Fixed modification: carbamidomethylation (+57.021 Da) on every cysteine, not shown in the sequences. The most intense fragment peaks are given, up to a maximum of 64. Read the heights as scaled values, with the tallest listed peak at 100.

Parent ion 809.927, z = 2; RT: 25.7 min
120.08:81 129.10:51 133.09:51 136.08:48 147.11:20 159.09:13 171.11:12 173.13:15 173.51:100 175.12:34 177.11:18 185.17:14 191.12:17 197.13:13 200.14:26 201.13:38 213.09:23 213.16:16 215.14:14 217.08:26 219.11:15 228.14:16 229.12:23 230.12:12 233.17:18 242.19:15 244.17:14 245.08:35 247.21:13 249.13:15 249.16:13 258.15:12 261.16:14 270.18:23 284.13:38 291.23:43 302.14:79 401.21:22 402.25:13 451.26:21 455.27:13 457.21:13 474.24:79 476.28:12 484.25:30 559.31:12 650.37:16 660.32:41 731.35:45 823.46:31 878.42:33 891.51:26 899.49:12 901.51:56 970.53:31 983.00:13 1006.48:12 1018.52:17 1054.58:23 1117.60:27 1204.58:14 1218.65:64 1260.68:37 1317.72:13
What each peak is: y1 +R 175.12; y3 +LN 402.25; y7 823.46; y8 +F 970.53; y9 +F 1117.60; y9++ 559.31; y10 +T 1218.65; y11 +V 1317.72; b3 +(ac)-STA 302.14; b4 +V 401.21; b2-H2O 213.09; b3-H2O 284.13; b5-H2O 484.25; imm F 120.08
Candidate peptides:
- (ac)-STAVTFFGQHVLNR - almost certain, 99%
Cleavages seen: 7 of 13; Source protein: NAD-capped RNA hydrolase NPY1 (NPY1, P53164); Location: 2-15

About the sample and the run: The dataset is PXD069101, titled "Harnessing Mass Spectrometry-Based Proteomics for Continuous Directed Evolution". Source species: Saccharomyces cerevisiae. Recorded for this sample: method: nano C18 LC, Orbitrap Fusion DDA, label-free. Enzymatic digestion was performed using trypsin. The experiment used HCD for fragmentation.